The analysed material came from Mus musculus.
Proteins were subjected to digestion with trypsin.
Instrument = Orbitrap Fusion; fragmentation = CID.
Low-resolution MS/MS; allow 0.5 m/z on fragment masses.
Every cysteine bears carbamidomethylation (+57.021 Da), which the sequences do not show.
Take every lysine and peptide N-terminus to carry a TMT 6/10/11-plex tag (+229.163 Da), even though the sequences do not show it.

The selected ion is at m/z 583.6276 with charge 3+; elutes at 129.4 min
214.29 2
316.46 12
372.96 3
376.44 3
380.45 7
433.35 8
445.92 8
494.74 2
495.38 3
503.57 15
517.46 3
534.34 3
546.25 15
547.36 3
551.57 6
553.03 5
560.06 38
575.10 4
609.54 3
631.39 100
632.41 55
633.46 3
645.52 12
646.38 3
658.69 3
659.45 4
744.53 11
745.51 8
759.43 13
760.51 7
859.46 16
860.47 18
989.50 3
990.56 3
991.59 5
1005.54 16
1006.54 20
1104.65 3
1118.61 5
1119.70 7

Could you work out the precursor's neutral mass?
1747.861 Da; that is (m/z − 1.00728) times 3.

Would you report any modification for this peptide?
No, none to report.

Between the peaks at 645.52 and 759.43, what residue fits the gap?
The peaks are 113.91 apart, matching asparagine (N) with residue mass 114.04.

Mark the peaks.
{"534.34": "y4", "631.39": "y5 +P", "316.46": "y5^2", "744.53": "y6 +I", "372.96": "y6^2", "859.46": "y7 +D", "1104.65": "y9 +NM", "553.03": "y9^2", "546.25": "b3 +GMQ", "645.52": "b4 +V", "759.43": "b5 +N", "445.92": "b6^2 +M", "1005.54": "b7 +D", "503.57": "b7^2", "1118.61": "b8 +I", "560.06": "b8^2", "547.36": "b3 isotope", "632.41": "y5 isotope", "646.38": "b4 isotope", "760.51": "b5 isotope"}

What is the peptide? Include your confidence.
GMQVNMDIPDMLR [0.99]

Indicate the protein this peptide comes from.
Nebulette (Nebl, B7ZCI2), residues 535 to 547.